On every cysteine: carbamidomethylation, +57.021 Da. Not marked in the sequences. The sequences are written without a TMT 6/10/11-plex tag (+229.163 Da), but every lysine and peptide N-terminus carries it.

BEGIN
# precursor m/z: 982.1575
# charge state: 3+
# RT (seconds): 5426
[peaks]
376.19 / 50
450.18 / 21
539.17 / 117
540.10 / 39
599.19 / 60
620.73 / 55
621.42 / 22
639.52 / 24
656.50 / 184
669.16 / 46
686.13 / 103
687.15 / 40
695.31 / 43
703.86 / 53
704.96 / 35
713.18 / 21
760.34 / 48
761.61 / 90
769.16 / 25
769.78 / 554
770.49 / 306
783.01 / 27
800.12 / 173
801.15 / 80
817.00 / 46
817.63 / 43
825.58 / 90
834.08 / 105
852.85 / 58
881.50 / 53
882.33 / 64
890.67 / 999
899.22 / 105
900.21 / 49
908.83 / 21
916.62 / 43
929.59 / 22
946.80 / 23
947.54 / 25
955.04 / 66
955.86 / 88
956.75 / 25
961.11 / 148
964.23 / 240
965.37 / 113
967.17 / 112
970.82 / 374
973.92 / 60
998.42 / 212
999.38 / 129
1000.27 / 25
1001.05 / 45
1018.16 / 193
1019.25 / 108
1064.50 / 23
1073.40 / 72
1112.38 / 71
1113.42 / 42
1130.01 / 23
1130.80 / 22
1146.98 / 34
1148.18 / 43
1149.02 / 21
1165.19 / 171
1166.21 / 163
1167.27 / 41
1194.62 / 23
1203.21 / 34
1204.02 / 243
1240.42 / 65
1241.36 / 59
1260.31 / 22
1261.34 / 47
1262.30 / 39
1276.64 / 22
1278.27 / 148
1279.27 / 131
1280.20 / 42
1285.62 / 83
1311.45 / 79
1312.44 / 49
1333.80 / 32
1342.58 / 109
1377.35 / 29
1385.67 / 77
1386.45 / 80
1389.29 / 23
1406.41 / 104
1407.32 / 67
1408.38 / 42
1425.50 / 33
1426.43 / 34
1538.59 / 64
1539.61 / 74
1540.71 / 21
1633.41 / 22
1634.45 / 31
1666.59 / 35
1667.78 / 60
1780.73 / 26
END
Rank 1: QQISNVVNQANLQLFW[Dioxidation]NM[Oxidation]YNSR
Assignment confidence: 0.90
Other possibilities: none found
PTMs: dioxidation on W16 and oxidation on M18
Formula: C125[13C]4H199N36[15N]O40S
Theoretical neutral mass: 2943.4500 Da
Error: +0.2 ppm
Intensity explained: 60%
Bond coverage: 14 of 21
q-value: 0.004
Source protein: Protein NDRG4 (Ndrg4, Q8BTG7)
Protein positions: 187-208
Precursor neutral mass: 2943.451 Da
Marked peaks: y(4) at 539.17; y(6) at 800.12; y(7) at 1018.16; y(8) at 1165.19; y(9) at 1278.27; y(10) at 1406.41; y(11)++ at 760.34; y(12) at 1633.41; y(13)++ at 852.85; y(15)++ at 973.92; b(3) at 599.19; b(6) at 899.22; b(7) at 998.42; b(8) at 1112.38; b(9) at 1240.42; b(10) at 1311.45; b(11) at 1425.50; b(11)++ at 713.18; b(12) at 1538.59; b(12)++ at 769.78; b(13) at 1666.59; b(13)++ at 834.08; b(14)++ at 890.67; b(15)++ at 964.23; b(18)++ at 1204.02; b(20)++ at 1342.58; y(8)-NH3 at 1148.18; y(9)-H2O at 1260.31; y(9)-NH3 at 1261.34; y(5) or b(4) at 686.13; y(4) isotope at 540.10; y(6) isotope at 801.15; b(6) isotope at 900.21; b(7) isotope at 999.38; y(7) isotope at 1019.25; b(8) isotope at 1113.42; y(8)-NH3 isotope at 1149.02; b(9) isotope at 1241.36; y(9)-NH3 isotope at 1262.30; y(9) isotope at 1279.27; b(10) isotope at 1312.44; y(10) isotope at 1407.32; b(11) isotope at 1426.43; b(12) isotope at 1539.61

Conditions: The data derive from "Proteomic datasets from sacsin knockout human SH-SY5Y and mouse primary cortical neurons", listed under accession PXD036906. Organism of origin: Mus musculus. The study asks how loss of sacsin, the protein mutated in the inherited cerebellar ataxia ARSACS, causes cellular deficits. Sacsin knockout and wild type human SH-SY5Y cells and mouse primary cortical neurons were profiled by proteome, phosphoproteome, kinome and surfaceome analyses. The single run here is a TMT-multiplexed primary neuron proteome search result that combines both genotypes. enzyme=trypsin. Fragment ions were generated by CID. Fragments were measured at unit resolution, so match them within 0.5 m/z.